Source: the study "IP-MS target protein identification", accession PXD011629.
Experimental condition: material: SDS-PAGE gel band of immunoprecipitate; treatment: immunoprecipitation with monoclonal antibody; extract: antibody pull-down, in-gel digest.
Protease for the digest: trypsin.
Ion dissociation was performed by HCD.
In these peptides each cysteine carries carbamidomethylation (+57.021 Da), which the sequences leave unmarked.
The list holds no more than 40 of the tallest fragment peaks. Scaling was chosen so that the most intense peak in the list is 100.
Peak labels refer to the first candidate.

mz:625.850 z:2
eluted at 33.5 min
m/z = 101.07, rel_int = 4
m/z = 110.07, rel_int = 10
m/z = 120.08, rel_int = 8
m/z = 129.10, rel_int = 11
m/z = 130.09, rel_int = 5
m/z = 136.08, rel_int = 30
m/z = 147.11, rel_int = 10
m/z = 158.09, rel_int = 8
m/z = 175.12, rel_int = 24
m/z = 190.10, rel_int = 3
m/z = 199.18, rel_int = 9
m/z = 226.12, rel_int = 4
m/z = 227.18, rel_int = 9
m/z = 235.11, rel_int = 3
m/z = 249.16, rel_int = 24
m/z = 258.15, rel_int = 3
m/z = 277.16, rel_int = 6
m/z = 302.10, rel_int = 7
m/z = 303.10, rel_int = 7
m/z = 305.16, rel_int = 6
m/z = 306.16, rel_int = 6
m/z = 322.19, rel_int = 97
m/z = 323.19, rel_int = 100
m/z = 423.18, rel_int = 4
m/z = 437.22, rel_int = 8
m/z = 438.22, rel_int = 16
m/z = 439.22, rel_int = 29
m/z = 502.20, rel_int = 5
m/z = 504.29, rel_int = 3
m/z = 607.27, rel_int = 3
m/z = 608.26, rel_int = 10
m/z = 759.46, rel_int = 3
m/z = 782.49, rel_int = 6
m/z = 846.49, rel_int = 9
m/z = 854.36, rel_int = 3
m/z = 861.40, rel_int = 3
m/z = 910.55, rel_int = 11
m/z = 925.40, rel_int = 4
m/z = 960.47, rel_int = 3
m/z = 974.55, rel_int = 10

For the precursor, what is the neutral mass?
In daltons, 1249.685, from (m/z − 1.00728) × 2.

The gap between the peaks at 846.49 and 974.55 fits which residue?
The spacing of 128.06 matches glutamine (Q), whose residue mass is 128.06.

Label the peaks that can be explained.
101.07 = imm(Q) | 129.10 = y1-18 | 130.09 = y1-17 | 136.08 = imm(Y) | 147.11 = y1 | 249.16 = a2 | 277.16 = b2 | 322.19 = y5-17^2 | 504.29 = y4 | 759.46 = y6 | 782.49 = y7-64 | 846.49 = y7 | 910.55 = y8-64 | 974.55 = y8

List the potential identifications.
1. YLQSVRPLM(+15.99)K: firm

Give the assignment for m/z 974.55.
m/z 974.55 is labelled y8, which refers to the last 8 residues (QSVRPLMK), charge 1+.